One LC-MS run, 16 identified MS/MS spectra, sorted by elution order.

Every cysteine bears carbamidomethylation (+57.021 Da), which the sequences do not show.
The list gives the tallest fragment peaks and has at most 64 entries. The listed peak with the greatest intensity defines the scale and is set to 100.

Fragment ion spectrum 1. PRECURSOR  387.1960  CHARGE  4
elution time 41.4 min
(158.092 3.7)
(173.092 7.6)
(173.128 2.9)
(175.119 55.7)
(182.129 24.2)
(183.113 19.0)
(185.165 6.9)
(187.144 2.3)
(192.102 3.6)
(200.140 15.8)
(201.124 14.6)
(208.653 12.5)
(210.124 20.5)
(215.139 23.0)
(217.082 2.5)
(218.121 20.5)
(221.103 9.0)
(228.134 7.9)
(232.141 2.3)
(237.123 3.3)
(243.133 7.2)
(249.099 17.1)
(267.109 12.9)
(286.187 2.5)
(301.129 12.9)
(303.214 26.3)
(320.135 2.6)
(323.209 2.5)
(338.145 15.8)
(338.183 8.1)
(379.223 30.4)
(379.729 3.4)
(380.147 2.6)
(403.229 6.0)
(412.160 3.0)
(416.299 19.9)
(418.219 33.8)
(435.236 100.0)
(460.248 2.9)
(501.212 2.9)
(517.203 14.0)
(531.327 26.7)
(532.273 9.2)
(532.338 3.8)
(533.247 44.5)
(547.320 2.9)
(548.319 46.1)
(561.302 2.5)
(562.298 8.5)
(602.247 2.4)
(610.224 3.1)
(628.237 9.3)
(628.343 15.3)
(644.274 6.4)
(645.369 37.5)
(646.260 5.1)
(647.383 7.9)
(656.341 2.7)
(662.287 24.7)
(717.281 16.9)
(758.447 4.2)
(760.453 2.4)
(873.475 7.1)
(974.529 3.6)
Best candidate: AAEHYTDINDIKR
Estimated confidence: secure, 99%
Modifications: none | Molecular formula: C66H104N20O23 | Residues the ladder does not order: A1-Y5
Matched peaks:
(158.092 3.7) y1-NH3
(173.092 7.6) none
(173.128 2.9) none
(175.119 55.7) y1
(182.129 24.2) none
(183.113 19.0) none
(185.165 6.9) none
(187.144 2.3) none
(192.102 3.6) none
(200.140 15.8) y3-NH3++
(201.124 14.6) none
(208.653 12.5) y3++
(210.124 20.5) none
(215.139 23.0) none
(217.082 2.5) none
(218.121 20.5) none
(221.103 9.0) none
(228.134 7.9) none
(232.141 2.3) none
(237.123 3.3) none
(243.133 7.2) none
(249.099 17.1) none
(267.109 12.9) none
(286.187 2.5) y2-NH3
(301.129 12.9) none
(303.214 26.3) y2
(320.135 2.6) int(AEH-H2O)
(323.209 2.5) none
(338.145 15.8) int(AEH)
(338.183 8.1) none
(379.223 30.4) none
(379.729 3.4) y6++
(380.147 2.6) int(YTD)
(403.229 6.0) none
(412.160 3.0) none
(416.299 19.9) y3
(418.219 33.8) none
(435.236 100.0) none
(460.248 2.9) none
(501.212 2.9) int(AEHY)
(517.203 14.0) int(HYTD)
(531.327 26.7) y4
(532.273 9.2) none
(532.338 3.8) none
(533.247 44.5) none
(547.320 2.9) none
(548.319 46.1) none
(561.302 2.5) none
(562.298 8.5) none
(602.247 2.4) none
(610.224 3.1) none
(628.237 9.3) none
(628.343 15.3) y5-NH3
(644.274 6.4) none
(645.369 37.5) y5
(646.260 5.1) none
(647.383 7.9) none
(656.341 2.7) none
(662.287 24.7) none
(717.281 16.9) none
(758.447 4.2) y6
(760.453 2.4) none
(873.475 7.1) y7
(974.529 3.6) y8

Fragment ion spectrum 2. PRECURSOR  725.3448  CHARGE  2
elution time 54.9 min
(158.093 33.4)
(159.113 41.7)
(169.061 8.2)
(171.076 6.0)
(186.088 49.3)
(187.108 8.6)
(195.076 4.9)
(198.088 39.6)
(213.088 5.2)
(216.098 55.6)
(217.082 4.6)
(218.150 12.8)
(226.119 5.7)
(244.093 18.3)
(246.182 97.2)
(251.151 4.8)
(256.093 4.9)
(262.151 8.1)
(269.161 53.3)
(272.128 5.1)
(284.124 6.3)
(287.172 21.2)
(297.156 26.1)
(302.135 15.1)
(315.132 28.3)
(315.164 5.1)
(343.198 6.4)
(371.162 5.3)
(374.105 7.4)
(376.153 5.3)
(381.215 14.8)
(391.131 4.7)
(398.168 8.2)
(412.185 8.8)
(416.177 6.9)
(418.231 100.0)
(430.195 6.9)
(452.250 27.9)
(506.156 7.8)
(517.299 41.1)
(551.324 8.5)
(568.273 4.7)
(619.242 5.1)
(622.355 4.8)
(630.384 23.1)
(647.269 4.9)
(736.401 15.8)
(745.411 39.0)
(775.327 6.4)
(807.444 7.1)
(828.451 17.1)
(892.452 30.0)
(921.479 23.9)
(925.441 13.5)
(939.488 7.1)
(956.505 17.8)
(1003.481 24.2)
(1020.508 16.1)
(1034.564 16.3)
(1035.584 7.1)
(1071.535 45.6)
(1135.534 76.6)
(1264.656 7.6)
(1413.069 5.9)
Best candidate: AGSVDQM(ox)DLVGDVK
Estimated confidence: secure, 99%
Modifications: oxidation on M7 | Molecular formula: C59H100N16O24S | Residues the ladder does not order: A1-S3, G11-D12, V13-K14
Matched peaks:
(158.093 33.4) none
(159.113 41.7) int(SV-CO)
(169.061 8.2) none
(171.076 6.0) none
(186.088 49.3) none
(187.108 8.6) int(SV)
(195.076 4.9) none
(198.088 39.6) b3-H2O
(213.088 5.2) none
(216.098 55.6) b3
(217.082 4.6) none
(218.150 12.8) none
(226.119 5.7) none
(244.093 18.3) int(DQ)
(246.182 97.2) y2
(251.151 4.8) none
(256.093 4.9) none
(262.151 8.1) none
(269.161 53.3) none
(272.128 5.1) none
(284.124 6.3) int(SVD-H2O)
(287.172 21.2) a4
(297.156 26.1) b4-H2O
(302.135 15.1) int(SVD)
(315.132 28.3) none
(315.164 5.1) b4
(343.198 6.4) y3-H2O
(371.162 5.3) none
(374.105 7.4) none
(376.153 5.3) int(M(ox)DL)
(381.215 14.8) none
(391.131 4.7) int(DQM(ox))
(398.168 8.2) none
(412.185 8.8) b5-H2O
(416.177 6.9) none
(418.231 100.0) y4
(430.195 6.9) b5
(452.250 27.9) none
(506.156 7.8) int(DQM(ox)D)
(517.299 41.1) y5
(551.324 8.5) none
(568.273 4.7) y10++
(619.242 5.1) none
(622.355 4.8) none
(630.384 23.1) y6
(647.269 4.9) none
(736.401 15.8) none
(745.411 39.0) y7
(775.327 6.4) none
(807.444 7.1) none
(828.451 17.1) y8-CH4SO
(892.452 30.0) y8
(921.479 23.9) none
(925.441 13.5) none
(939.488 7.1) none
(956.505 17.8) y9-CH4SO
(1003.481 24.2) y9-NH3
(1020.508 16.1) y9
(1034.564 16.3) none
(1035.584 7.1) none
(1071.535 45.6) y10-CH4SO
(1135.534 76.6) y10
(1264.656 7.6) none
(1413.069 5.9) none

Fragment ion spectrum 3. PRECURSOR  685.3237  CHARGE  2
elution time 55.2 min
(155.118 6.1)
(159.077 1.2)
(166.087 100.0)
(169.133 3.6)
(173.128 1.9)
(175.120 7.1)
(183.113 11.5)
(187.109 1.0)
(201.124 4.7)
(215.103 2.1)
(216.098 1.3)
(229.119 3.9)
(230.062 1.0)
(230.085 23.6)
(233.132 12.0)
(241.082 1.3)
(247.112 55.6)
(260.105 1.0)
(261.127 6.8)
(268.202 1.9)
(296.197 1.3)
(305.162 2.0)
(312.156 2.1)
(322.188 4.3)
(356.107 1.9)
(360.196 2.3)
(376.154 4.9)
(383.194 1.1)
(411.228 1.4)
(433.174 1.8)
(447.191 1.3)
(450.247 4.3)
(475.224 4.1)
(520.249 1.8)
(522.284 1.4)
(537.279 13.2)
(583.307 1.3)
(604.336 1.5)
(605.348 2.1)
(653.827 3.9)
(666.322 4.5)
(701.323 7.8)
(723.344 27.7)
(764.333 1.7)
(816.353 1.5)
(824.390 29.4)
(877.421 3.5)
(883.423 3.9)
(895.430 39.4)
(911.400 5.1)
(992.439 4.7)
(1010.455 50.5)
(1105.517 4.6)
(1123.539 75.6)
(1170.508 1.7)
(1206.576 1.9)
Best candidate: VM(ox)IDATGESQFR
Estimated confidence: secure, 99%
Modifications: oxidation on M2 | Molecular formula: C57H92N16O21S | Residues the ladder does not order: V1-M2
Matched peaks:
(155.118 6.1) none
(159.077 1.2) int(TG)
(166.087 100.0) none
(169.133 3.6) none
(173.128 1.9) none
(175.120 7.1) y1
(183.113 11.5) b2-CH4SO
(187.109 1.0) none
(201.124 4.7) int(ID-CO)
(215.103 2.1) none
(216.098 1.3) int(SQ)
(229.119 3.9) int(ID)
(230.062 1.0) none
(230.085 23.6) none
(233.132 12.0) int(M(ox)I-CO)
(241.082 1.3) none
(247.112 55.6) b2
(260.105 1.0) none
(261.127 6.8) int(M(ox)I)
(268.202 1.9) none
(296.197 1.3) b3-CH4SO
(305.162 2.0) y2-NH3
(312.156 2.1) none
(322.188 4.3) y2
(356.107 1.9) none
(360.196 2.3) b3
(376.154 4.9) int(M(ox)ID)
(383.194 1.1) none
(411.228 1.4) none
(433.174 1.8) none
(447.191 1.3) int(M(ox)IDA)
(450.247 4.3) y3
(475.224 4.1) b4
(520.249 1.8) y4-NH3
(522.284 1.4) none
(537.279 13.2) y4
(583.307 1.3) b6-CH4SO
(604.336 1.5) none
(605.348 2.1) none
(653.827 3.9) none
(666.322 4.5) y5
(701.323 7.8) none
(723.344 27.7) y6
(764.333 1.7) none
(816.353 1.5) none
(824.390 29.4) y7
(877.421 3.5) y8-H2O
(883.423 3.9) none
(895.430 39.4) y8
(911.400 5.1) none
(992.439 4.7) y9-H2O
(1010.455 50.5) y9
(1105.517 4.6) none
(1123.539 75.6) y10
(1170.508 1.7) none
(1206.576 1.9) y11-CH4SO

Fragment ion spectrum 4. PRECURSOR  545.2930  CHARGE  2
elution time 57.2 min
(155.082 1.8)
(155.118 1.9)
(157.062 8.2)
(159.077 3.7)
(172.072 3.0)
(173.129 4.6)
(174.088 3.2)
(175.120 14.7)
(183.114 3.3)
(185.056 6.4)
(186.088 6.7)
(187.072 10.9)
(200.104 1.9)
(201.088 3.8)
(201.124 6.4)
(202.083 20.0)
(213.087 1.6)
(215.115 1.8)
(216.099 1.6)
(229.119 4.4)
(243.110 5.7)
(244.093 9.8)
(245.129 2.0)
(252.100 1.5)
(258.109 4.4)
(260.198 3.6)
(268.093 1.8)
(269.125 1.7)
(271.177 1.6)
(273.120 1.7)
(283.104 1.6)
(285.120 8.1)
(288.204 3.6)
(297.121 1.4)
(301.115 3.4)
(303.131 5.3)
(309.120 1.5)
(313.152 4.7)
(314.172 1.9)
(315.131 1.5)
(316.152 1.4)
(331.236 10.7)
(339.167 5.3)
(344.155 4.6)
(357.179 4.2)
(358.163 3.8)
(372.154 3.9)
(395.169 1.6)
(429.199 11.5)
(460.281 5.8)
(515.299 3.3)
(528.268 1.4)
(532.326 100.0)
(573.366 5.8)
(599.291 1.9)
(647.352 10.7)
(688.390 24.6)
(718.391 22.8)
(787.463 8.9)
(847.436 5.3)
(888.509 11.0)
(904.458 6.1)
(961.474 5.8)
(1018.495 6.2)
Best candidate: SNTVDIEAIK
Estimated confidence: secure, 99%
Modifications: none | Molecular formula: C46H80N12O18 | Residues the ladder does not order: S1-N2, I9-K10
Matched peaks:
(155.082 1.8) none
(155.118 1.9) none
(157.062 8.2) none
(159.077 3.7) none
(172.072 3.0) none
(173.129 4.6) none
(174.088 3.2) a2
(175.120 14.7) none
(183.114 3.3) none
(185.056 6.4) b2-NH3
(186.088 6.7) none
(187.072 10.9) none
(200.104 1.9) none
(201.088 3.8) none
(201.124 6.4) none
(202.083 20.0) b2
(213.087 1.6) none
(215.115 1.8) none
(216.099 1.6) none
(229.119 4.4) none
(243.110 5.7) none
(244.093 9.8) none
(245.129 2.0) none
(252.100 1.5) none
(258.109 4.4) none
(260.198 3.6) y2
(268.093 1.8) none
(269.125 1.7) none
(271.177 1.6) none
(273.120 1.7) none
(283.104 1.6) none
(285.120 8.1) b3-H2O
(288.204 3.6) none
(297.121 1.4) none
(301.115 3.4) none
(303.131 5.3) b3
(309.120 1.5) none
(313.152 4.7) none
(314.172 1.9) int(IEA)
(315.131 1.5) none
(316.152 1.4) int(TVD)
(331.236 10.7) y3
(339.167 5.3) none
(344.155 4.6) none
(357.179 4.2) none
(358.163 3.8) int(DIE)
(372.154 3.9) none
(395.169 1.6) none
(429.199 11.5) int(DIEA)
(460.281 5.8) y4
(515.299 3.3) none
(528.268 1.4) none
(532.326 100.0) none
(573.366 5.8) y5
(599.291 1.9) none
(647.352 10.7) none
(688.390 24.6) y6
(718.391 22.8) none
(787.463 8.9) y7
(847.436 5.3) none
(888.509 11.0) y8
(904.458 6.1) none
(961.474 5.8) none
(1018.495 6.2) none

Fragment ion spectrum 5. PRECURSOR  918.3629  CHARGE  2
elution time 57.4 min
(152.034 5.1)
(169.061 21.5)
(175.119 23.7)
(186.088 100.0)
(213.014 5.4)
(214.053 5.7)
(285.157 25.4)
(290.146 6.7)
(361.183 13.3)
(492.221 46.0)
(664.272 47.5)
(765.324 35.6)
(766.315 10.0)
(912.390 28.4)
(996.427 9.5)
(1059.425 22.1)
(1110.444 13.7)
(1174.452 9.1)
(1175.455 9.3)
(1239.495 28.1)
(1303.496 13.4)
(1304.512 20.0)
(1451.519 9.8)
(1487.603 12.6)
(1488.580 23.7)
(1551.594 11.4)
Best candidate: GQVTM(ox)EDM(ox)FTGDMADR
Estimated confidence: secure, 99%
Modifications: oxidation on M5 and oxidation on M8 | Molecular formula: C72H114N20O30S3 | Residues the ladder does not order: G1-Q2, T4-M5, G11-D12
Matched peaks:
(152.034 5.1) none
(169.061 21.5) b2-NH3
(175.119 23.7) y1
(186.088 100.0) b2
(213.014 5.4) none
(214.053 5.7) none
(285.157 25.4) b3
(290.146 6.7) y2
(361.183 13.3) y3
(492.221 46.0) y4
(664.272 47.5) y6
(765.324 35.6) y7
(766.315 10.0) none
(912.390 28.4) y8
(996.427 9.5) none
(1059.425 22.1) y9
(1110.444 13.7) none
(1174.452 9.1) y10
(1175.455 9.3) y10 M+1
(1239.495 28.1) y11-CH4SO
(1303.496 13.4) y11
(1304.512 20.0) none
(1451.519 9.8) none
(1487.603 12.6) none
(1488.580 23.7) none
(1551.594 11.4) none

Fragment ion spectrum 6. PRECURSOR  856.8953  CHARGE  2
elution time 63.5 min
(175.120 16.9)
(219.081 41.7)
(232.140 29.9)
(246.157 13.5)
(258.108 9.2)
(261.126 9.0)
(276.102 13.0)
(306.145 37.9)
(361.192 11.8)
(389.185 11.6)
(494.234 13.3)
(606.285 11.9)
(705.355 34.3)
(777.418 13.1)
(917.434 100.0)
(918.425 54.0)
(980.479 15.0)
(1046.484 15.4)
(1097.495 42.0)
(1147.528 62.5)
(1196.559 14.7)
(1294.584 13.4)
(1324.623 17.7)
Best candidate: SAFLM(ox)TEPDVASSDAR
Estimated confidence: secure, 99%
Modifications: oxidation on M5 | Molecular formula: C71H113N19O28S | Residues the ladder does not order: S1-F3, L4-M5, P8-D9, A11-D14
Matched peaks:
(175.120 16.9) y1
(219.081 41.7) none
(232.140 29.9) none
(246.157 13.5) y2
(258.108 9.2) none
(261.126 9.0) int(LM(ox))
(276.102 13.0) none
(306.145 37.9) b3
(361.192 11.8) none
(389.185 11.6) none
(494.234 13.3) none
(606.285 11.9) y6
(705.355 34.3) y7
(777.418 13.1) none
(917.434 100.0) y9
(918.425 54.0) none
(980.479 15.0) none
(1046.484 15.4) y10
(1097.495 42.0) none
(1147.528 62.5) y11
(1196.559 14.7) none
(1294.584 13.4) none
(1324.623 17.7) none

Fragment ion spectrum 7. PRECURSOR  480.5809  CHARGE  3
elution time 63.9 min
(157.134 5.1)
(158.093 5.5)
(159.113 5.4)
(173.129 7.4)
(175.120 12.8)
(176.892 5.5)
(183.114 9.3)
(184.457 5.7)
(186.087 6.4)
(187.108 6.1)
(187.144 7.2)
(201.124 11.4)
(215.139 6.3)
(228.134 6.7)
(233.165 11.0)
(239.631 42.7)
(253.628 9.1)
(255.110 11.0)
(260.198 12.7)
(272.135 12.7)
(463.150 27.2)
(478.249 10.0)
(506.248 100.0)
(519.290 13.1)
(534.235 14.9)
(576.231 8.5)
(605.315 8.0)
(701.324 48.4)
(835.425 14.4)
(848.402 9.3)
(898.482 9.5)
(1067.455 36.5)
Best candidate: DRPHVTMDDIIK
Estimated confidence: probable, 90%
Modifications: none | Molecular formula: C61H102N18O20S | Residues the ladder does not order: D1-R2, P3-H4, T6-D9, I11-K12
Matched peaks:
(157.134 5.1) none
(158.093 5.5) none
(159.113 5.4) none
(173.129 7.4) int(VT-CO)
(175.120 12.8) none
(176.892 5.5) none
(183.114 9.3) int(VT-H2O)
(184.457 5.7) none
(186.087 6.4) none
(187.108 6.1) none
(187.144 7.2) y3++
(201.124 11.4) int(VT)
(215.139 6.3) none
(228.134 6.7) none
(233.165 11.0) none
(239.631 42.7) none
(253.628 9.1) b4++
(255.110 11.0) b2-NH3
(260.198 12.7) y2
(272.135 12.7) b2
(463.150 27.2) int(TMDD)
(478.249 10.0) none
(506.248 100.0) b4
(519.290 13.1) none
(534.235 14.9) b9++
(576.231 8.5) none
(605.315 8.0) b5
(701.324 48.4) none
(835.425 14.4) y7
(848.402 9.3) none
(898.482 9.5) none
(1067.455 36.5) b9

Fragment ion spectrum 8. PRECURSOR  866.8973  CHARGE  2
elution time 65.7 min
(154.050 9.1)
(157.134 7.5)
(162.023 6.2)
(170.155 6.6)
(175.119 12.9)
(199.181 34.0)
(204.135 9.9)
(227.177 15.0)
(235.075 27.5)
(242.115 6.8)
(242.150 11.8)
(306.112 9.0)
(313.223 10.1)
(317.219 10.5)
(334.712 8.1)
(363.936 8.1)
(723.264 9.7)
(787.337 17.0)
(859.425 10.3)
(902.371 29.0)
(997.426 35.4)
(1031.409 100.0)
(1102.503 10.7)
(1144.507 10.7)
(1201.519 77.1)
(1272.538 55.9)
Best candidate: LLSM(ox)AGIEDCYTSTR
Estimated confidence: secure, 99%
Modifications: oxidation on M4 | Molecular formula: C71H117N19O27S2 | Residues the ladder does not order: S3-M4, C10-T14
Matched peaks:
(154.050 9.1) none
(157.134 7.5) none
(162.023 6.2) none
(170.155 6.6) none
(175.119 12.9) y1
(199.181 34.0) a2
(204.135 9.9) none
(227.177 15.0) b2
(235.075 27.5) int(SM(ox))
(242.115 6.8) none
(242.150 11.8) int(AGI)
(306.112 9.0) int(SM(ox)A)
(313.223 10.1) none
(317.219 10.5) none
(334.712 8.1) none
(363.936 8.1) none
(723.264 9.7) none
(787.337 17.0) y6
(859.425 10.3) none
(902.371 29.0) y7
(997.426 35.4) none
(1031.409 100.0) y8
(1102.503 10.7) none
(1144.507 10.7) y9
(1201.519 77.1) y10
(1272.538 55.9) y11

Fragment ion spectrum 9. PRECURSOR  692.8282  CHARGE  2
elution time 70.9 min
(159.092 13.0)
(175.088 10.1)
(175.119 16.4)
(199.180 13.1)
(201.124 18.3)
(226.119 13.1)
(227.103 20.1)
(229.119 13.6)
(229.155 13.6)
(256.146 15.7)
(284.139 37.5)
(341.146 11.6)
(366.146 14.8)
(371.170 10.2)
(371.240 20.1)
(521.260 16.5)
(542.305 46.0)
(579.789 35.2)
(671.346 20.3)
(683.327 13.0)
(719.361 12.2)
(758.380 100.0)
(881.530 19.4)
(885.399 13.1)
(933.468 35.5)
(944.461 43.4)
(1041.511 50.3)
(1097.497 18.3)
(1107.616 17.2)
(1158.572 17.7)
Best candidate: LDDPWSEGNPVR
Estimated confidence: secure, 99%
Modifications: none | Molecular formula: C60H89N17O21 | Residues the ladder does not order: L1-D2, G8-N9, P10-V11
Matched peaks:
(159.092 13.0) imm. W
(175.088 10.1) none
(175.119 16.4) y1
(199.180 13.1) none
(201.124 18.3) a2
(226.119 13.1) none
(227.103 20.1) none
(229.119 13.6) b2
(229.155 13.6) none
(256.146 15.7) int(PW-CO)
(284.139 37.5) int(PW)
(341.146 11.6) none
(366.146 14.8) none
(371.170 10.2) int(PWS)
(371.240 20.1) y3
(521.260 16.5) y9++
(542.305 46.0) y5
(579.789 35.2) none
(671.346 20.3) y6
(683.327 13.0) none
(719.361 12.2) none
(758.380 100.0) y7
(881.530 19.4) none
(885.399 13.1) none
(933.468 35.5) none
(944.461 43.4) y8
(1041.511 50.3) y9
(1097.497 18.3) none
(1107.616 17.2) none
(1158.572 17.7) none

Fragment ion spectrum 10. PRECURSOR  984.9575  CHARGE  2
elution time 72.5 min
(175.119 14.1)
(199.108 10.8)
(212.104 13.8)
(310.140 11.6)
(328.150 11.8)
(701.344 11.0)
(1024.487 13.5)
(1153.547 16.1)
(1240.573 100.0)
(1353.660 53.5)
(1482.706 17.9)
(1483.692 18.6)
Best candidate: SSNPTELSEEETEYVVR
Estimated confidence: probable, 90%
Modifications: none | Molecular formula: C82H129N21O35 | Residues the ladder does not order: S1-T5, E10-V16
Matched peaks:
(175.119 14.1) y1
(199.108 10.8) int(PT)
(212.104 13.8) int(NP)
(310.140 11.6) int(PTE-H2O)
(328.150 11.8) int(PTE)
(701.344 11.0) none
(1024.487 13.5) y8
(1153.547 16.1) y9
(1240.573 100.0) y10
(1353.660 53.5) y11
(1482.706 17.9) y12
(1483.692 18.6) none

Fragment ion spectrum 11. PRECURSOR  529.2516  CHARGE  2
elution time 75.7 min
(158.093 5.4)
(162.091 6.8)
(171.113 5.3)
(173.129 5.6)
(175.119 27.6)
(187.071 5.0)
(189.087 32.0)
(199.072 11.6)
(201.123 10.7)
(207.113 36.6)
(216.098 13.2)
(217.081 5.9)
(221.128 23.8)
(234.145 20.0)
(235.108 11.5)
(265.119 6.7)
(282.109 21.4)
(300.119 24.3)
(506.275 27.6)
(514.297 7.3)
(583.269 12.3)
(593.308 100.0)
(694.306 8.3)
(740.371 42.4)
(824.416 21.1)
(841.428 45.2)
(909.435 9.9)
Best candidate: DTTFSSLMR
Estimated confidence: secure, 99%
Modifications: none | Molecular formula: C44H72N12O16S | Residues the ladder does not order: D1-T2, S6-M8
Matched peaks:
(158.093 5.4) y1-NH3
(162.091 6.8) none
(171.113 5.3) none
(173.129 5.6) int(SL-CO)
(175.119 27.6) y1
(187.071 5.0) none
(189.087 32.0) a2
(199.072 11.6) b2-H2O
(201.123 10.7) int(SL)
(207.113 36.6) int(FS-CO)
(216.098 13.2) none
(217.081 5.9) b2
(221.128 23.8) none
(234.145 20.0) none
(235.108 11.5) int(FS)
(265.119 6.7) none
(282.109 21.4) none
(300.119 24.3) b3-H2O
(506.275 27.6) y4
(514.297 7.3) none
(583.269 12.3) none
(593.308 100.0) y5
(694.306 8.3) none
(740.371 42.4) y6
(824.416 21.1) none
(841.428 45.2) y7
(909.435 9.9) none

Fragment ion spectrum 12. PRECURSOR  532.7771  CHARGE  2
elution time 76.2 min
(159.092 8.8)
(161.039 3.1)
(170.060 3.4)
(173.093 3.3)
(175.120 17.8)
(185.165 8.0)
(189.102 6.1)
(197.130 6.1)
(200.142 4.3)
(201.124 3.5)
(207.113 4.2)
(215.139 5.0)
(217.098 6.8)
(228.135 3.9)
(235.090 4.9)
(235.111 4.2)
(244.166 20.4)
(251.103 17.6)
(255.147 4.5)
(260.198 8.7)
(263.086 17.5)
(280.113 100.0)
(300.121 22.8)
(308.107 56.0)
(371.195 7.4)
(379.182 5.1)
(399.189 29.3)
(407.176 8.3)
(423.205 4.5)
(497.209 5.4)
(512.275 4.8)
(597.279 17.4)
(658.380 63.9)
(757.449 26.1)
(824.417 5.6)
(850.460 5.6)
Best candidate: CFVPSDVLK
Estimated confidence: probable, 90%
Modifications: only the fixed ones | Molecular formula: C48H77N11O14S | Residues the ladder does not order: C1-F2, P4-V7, L8-K9
Matched peaks:
(159.092 8.8) none
(161.039 3.1) none
(170.060 3.4) none
(173.093 3.3) none
(175.120 17.8) none
(185.165 8.0) none
(189.102 6.1) none
(197.130 6.1) int(VP)
(200.142 4.3) none
(201.124 3.5) none
(207.113 4.2) none
(215.139 5.0) none
(217.098 6.8) none
(228.135 3.9) none
(235.090 4.9) none
(235.111 4.2) none
(244.166 20.4) none
(251.103 17.6) none
(255.147 4.5) none
(260.198 8.7) y2
(263.086 17.5) none
(280.113 100.0) a2
(300.121 22.8) int(PSD)
(308.107 56.0) b2
(371.195 7.4) none
(379.182 5.1) a3
(399.189 29.3) int(VPSD)
(407.176 8.3) b3
(423.205 4.5) none
(497.209 5.4) none
(512.275 4.8) int(PSDVL)
(597.279 17.4) none
(658.380 63.9) y6
(757.449 26.1) y7
(824.417 5.6) none
(850.460 5.6) none

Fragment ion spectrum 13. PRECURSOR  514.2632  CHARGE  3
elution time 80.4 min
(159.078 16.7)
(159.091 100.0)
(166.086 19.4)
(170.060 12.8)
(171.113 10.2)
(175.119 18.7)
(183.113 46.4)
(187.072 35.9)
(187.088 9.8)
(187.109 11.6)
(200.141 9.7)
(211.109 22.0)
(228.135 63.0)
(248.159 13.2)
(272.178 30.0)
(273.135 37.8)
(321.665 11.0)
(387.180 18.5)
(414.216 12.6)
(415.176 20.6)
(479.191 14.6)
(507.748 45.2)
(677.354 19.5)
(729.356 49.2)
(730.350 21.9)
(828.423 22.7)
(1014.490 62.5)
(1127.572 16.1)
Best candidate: LNWLGEVSHDAATK
Estimated confidence: secure, 99%
Modifications: none | Molecular formula: C68H105N19O22 | Residues the ladder does not order: L1-N2, G5-E6, H9-A12, T13-K14
Matched peaks:
(159.078 16.7) int(GE-CO)
(159.091 100.0) imm. W
(166.086 19.4) none
(170.060 12.8) none
(171.113 10.2) int(LG)
(175.119 18.7) none
(183.113 46.4) none
(187.072 35.9) int(GE)
(187.088 9.8) none
(187.109 11.6) y4-NH3++
(200.141 9.7) a2
(211.109 22.0) b2-NH3
(228.135 63.0) b2
(248.159 13.2) y2
(272.178 30.0) none
(273.135 37.8) none
(321.665 11.0) y6++
(387.180 18.5) none
(414.216 12.6) b3
(415.176 20.6) none
(479.191 14.6) none
(507.748 45.2) y10++
(677.354 19.5) none
(729.356 49.2) y7
(730.350 21.9) none
(828.423 22.7) y8
(1014.490 62.5) y10
(1127.572 16.1) y11

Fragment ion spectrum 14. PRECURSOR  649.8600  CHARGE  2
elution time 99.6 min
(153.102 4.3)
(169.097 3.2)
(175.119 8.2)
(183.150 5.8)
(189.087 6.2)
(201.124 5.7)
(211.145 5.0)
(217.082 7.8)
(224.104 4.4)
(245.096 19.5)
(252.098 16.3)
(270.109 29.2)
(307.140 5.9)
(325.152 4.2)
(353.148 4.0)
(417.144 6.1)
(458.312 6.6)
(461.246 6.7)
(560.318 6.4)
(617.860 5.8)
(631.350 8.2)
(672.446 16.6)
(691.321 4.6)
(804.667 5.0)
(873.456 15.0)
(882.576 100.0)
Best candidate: DGPM(ox)PITILGLR
Estimated confidence: probable, 90%
Modifications: oxidation on M4 | Molecular formula: C57H99N15O17S | Residues the ladder does not order: D1-P3, P5-I6, T7-I8, L9-L11
Matched peaks:
(153.102 4.3) none
(169.097 3.2) none
(175.119 8.2) y1
(183.150 5.8) int(PI-CO)
(189.087 6.2) none
(201.124 5.7) none
(211.145 5.0) int(PI)
(217.082 7.8) none
(224.104 4.4) none
(245.096 19.5) int(PM(ox))
(252.098 16.3) b3-H2O
(270.109 29.2) b3
(307.140 5.9) none
(325.152 4.2) none
(353.148 4.0) b4-CH4SO
(417.144 6.1) b4
(458.312 6.6) y4
(461.246 6.7) none
(560.318 6.4) none
(617.860 5.8) precursor-CH4SO++
(631.350 8.2) none
(672.446 16.6) y6
(691.321 4.6) none
(804.667 5.0) none
(873.456 15.0) none
(882.576 100.0) y8

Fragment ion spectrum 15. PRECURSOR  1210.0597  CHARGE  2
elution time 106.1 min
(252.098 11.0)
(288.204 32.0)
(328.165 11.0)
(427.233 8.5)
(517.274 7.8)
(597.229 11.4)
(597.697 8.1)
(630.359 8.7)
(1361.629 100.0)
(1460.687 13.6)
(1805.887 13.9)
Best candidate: QAENGNPFTVPENEFDLNDIR
Estimated confidence: probable, 90%
Modifications: none | Molecular formula: C104H155N29O38 | Residues the ladder does not order: Q1-N6, P7-T9, P11-D16, N18-D19, I20-R21
Matched peaks:
(252.098 11.0) none
(288.204 32.0) y2
(328.165 11.0) none
(427.233 8.5) none
(517.274 7.8) y4
(597.229 11.4) b6-NH3
(597.697 8.1) none
(630.359 8.7) y5
(1361.629 100.0) y11
(1460.687 13.6) y12
(1805.887 13.9) y15

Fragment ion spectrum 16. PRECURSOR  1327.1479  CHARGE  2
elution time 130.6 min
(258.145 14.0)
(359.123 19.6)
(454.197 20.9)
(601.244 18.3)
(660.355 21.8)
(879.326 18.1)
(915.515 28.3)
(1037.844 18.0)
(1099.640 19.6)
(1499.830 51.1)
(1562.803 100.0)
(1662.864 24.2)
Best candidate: EINDEYDLVGTGM(ox)TALGVVGDLVEK
Estimated confidence: probable, 90%
Modifications: oxidation on M13 | Molecular formula: C114H185N27O43S | Residues the ladder does not order: E1-E5, Y6-D7, L8-V9, G10-T14, A15-L16, G17-V19, G20-K25
Matched peaks:
(258.145 14.0) y2-H2O
(359.123 19.6) none
(454.197 20.9) b4-H2O
(601.244 18.3) b5
(660.355 21.8) y6
(879.326 18.1) b7
(915.515 28.3) y9
(1037.844 18.0) none
(1099.640 19.6) y11
(1499.830 51.1) none
(1562.803 100.0) y16
(1662.864 24.2) none

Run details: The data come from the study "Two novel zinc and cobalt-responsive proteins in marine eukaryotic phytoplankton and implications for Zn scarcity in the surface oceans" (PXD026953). Experimental condition: organism: Thalassiosira pseudonana; strain: CCMP1335; material: whole cells; treatment: cobalt added (no zinc); time: log phase; medium: EDTA-buffered trace metal seawater medium. The protease used was trypsin. The data come from Q Exactive.